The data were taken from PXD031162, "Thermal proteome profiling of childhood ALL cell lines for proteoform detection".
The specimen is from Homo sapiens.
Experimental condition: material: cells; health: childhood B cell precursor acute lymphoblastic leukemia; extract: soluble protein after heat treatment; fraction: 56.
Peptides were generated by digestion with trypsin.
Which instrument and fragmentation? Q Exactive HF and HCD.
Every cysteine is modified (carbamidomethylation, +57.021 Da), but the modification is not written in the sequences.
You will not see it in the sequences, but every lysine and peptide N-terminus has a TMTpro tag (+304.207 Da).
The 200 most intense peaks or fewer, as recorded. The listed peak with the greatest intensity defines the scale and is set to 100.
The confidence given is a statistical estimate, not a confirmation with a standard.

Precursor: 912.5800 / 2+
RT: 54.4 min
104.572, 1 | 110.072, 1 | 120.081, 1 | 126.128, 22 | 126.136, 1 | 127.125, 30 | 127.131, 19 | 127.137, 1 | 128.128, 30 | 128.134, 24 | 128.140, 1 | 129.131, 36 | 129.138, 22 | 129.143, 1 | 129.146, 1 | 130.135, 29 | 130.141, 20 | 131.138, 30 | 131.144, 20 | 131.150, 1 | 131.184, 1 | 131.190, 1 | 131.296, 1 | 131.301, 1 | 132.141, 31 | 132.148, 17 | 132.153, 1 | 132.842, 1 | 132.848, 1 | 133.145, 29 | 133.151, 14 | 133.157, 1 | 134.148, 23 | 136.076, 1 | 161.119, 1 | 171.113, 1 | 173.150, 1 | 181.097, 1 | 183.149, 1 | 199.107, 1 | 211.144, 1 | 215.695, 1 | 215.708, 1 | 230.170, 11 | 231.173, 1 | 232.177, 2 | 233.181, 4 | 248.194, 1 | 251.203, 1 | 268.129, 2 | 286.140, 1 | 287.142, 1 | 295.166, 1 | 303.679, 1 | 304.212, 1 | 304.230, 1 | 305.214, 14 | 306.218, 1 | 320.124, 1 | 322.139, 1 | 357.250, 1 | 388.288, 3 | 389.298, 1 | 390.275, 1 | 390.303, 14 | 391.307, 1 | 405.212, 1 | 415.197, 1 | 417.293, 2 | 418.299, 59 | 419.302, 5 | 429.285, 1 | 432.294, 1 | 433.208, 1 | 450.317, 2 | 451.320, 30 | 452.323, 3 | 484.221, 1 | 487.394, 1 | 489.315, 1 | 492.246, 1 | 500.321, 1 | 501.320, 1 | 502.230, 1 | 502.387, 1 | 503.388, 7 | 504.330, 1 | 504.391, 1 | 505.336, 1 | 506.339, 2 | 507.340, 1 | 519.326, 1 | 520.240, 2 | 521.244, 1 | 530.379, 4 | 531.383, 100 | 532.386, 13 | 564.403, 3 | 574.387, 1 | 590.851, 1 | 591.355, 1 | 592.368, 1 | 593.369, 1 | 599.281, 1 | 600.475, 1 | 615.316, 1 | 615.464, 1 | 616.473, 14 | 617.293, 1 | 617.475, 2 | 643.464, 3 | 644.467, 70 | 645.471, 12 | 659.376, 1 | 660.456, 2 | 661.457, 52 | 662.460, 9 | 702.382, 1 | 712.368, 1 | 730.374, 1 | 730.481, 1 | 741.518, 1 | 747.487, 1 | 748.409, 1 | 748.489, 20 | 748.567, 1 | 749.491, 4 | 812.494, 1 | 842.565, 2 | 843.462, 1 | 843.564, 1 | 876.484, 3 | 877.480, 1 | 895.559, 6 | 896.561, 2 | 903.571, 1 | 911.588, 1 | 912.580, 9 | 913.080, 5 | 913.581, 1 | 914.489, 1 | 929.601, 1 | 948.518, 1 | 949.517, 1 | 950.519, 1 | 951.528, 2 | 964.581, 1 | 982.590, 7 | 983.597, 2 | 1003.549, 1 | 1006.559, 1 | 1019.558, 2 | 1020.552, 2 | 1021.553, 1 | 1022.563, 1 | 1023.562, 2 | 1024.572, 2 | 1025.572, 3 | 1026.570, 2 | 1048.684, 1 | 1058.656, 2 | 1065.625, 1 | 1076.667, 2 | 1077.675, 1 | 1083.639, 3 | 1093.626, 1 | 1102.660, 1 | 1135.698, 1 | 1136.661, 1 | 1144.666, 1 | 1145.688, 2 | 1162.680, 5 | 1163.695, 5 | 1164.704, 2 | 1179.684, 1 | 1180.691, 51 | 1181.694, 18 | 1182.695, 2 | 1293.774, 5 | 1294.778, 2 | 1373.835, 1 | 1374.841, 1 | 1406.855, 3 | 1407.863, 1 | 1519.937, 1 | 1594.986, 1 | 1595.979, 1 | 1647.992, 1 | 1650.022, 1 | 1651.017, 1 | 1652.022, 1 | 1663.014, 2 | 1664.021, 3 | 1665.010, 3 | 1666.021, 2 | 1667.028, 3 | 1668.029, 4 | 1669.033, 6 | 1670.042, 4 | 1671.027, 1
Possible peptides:
#1 LLIPTSFSPLK [99%]
Modified residues: only the fixed ones
Calculated monoisotopic mass: 1823.1418 Da
Precursor error: +2.0 ppm
Observed mass: 1823.145 Da
Annotation: immonium F at 120.081, reporter at 126.128, reporter at 126.136, reporter at 127.125, reporter at 127.131, reporter at 127.137, reporter at 128.128, reporter at 128.134, reporter at 128.140, reporter at 129.131, reporter at 129.138, reporter at 129.143, reporter at 129.146, reporter at 130.135, reporter at 130.141, reporter at 131.138, reporter at 131.144, reporter at 131.150, reporter at 132.141, reporter at 132.148, reporter at 132.153, reporter at 133.145, reporter at 133.151, reporter at 133.157, reporter at 134.148, int PT-CO at 171.113, int PT-H2O at 181.097, int IP-CO at 183.149, int PT at 199.107, int IP at 211.144, int PTS-H2O at 268.129, int PTS at 286.140, int PTS isotope at 287.142, tag ion at 305.214, tag ion isotope at 306.218, int SFS at 322.139, a1+ at 390.303, a1+ isotope at 391.307, b1+ at 418.299, b1+ isotope at 419.302, int PTSF at 433.208, y1+ at 451.320, y1+ isotope at 452.323, a2+ at 503.388, a2+ isotope at 504.391, int PTSFS at 520.240, int PTSFS isotope at 521.244, b2+ at 531.383, b2+ isotope at 532.386, y2+ at 564.403, y8++ at 590.851, y8++ isotope at 591.355, a3+ at 616.473, int PTSFSP at 617.293, a3+ isotope at 617.475, b3+ at 644.467, b3+ isotope at 645.471, y3+ at 661.457, y3+ isotope at 662.460, y4-H2O+ at 730.481, b4+ at 741.518, y4+ at 748.489, y4+ isotope at 749.491, b5+ at 842.565, b5+ isotope at 843.564, y5+ at 895.559, y5+ isotope at 896.561, precursor-H2O++ at 903.571, precursor++ at 912.580, precursor++ isotope at 913.080, precursor++ 2nd isotope at 913.581, b6+ at 929.601, y6-H2O+ at 964.581, y6+ at 982.590, y6+ isotope at 983.597, b7-H2O+ at 1058.656, y7-H2O+ at 1065.625, b7+ at 1076.667, b7+ isotope at 1077.675, y7+ at 1083.639, a8+ at 1135.698, b8-H2O+ at 1145.688, y8-H2O+ at 1162.680, b8+ at 1163.695, b8+ isotope at 1164.704, y8+ at 1180.691, y8+ isotope at 1181.694, y8+ 2nd isotope at 1182.695, y9+ at 1293.774, y9+ isotope at 1294.778, b10+ at 1373.835, b10+ isotope at 1374.841, y10+ at 1406.855, y10+ isotope at 1407.863